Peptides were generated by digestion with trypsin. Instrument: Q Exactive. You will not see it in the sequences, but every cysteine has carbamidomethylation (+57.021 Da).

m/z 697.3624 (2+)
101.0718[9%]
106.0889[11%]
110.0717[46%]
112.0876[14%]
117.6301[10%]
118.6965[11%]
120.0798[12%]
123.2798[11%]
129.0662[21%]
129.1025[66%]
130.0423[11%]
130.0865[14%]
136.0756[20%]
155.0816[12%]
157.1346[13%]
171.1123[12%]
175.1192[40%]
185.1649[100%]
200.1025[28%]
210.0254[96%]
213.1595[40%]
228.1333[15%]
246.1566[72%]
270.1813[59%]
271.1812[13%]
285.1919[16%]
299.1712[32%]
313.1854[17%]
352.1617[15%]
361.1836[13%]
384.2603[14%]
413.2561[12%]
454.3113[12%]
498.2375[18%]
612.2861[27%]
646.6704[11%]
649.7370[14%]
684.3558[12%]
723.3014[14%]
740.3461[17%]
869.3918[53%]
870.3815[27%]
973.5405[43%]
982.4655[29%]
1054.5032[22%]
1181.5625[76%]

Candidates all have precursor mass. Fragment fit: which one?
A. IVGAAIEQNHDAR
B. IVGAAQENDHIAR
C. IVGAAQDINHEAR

Which one? A, IVGAAIEQNHDAR. b and y ions matched: 11 for A, 6 for B and 6 for C.

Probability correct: 99%
Labelled peaks: 101.0718 immonium Q, 110.0717 immonium H, 112.0876 immonium R-NH3, 129.0662 int. GA, 175.1192 y_1, 185.1649 a_2, 200.1025 int. GAA, 213.1595 b_2, 228.1333 int. VGA, 246.1566 y_2, 270.1813 b_3, 299.1712 int. VGAA, 313.1854 int. GAAI, 361.1836 y_3, 498.2375 y_4, 612.2861 y_5, 740.3461 y_6, 869.3918 y_7, 982.4655 y_8, 1181.5625 y_11